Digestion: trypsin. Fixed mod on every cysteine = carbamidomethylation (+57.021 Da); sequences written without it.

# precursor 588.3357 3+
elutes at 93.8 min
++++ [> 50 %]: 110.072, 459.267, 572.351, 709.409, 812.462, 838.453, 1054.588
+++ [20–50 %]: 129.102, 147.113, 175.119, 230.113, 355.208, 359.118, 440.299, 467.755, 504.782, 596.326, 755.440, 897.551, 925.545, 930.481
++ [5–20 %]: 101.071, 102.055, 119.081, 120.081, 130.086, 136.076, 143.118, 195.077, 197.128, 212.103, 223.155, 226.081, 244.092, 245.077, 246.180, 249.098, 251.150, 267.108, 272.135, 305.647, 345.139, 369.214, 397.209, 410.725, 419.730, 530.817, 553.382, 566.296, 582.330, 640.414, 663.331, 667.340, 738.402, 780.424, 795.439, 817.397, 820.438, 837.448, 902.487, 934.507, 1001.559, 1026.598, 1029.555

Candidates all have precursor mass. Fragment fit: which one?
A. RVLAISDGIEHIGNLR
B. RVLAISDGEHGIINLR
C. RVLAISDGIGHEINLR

A, RVLAISDGIEHIGNLR.

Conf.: very high, 99%
What each peak is:
175.119	y1
459.267	y4
572.351	y5
709.409	y6
355.208	y6^2
838.453	y7
419.730	y7^2
504.782	y9^2
440.299	b4
553.382	b5
640.414	b6
755.440	b7
812.462	b8
925.545	b9
1054.588	b10
596.326	b11^2
738.402	b14^2
820.438	y7-H2O
410.725	y7-H2O^2
934.507	y8-NH3
467.755	y8-NH3^2
120.081	b2-NH3^2
795.439	b8-NH3
897.551	a9
1026.598	a10
582.330	p-H2O^3
223.155	internal-HI-CO
249.098	internal-EH-H2O
251.150	internal-HI
267.108	internal-EH
102.055	imm E
110.072	imm H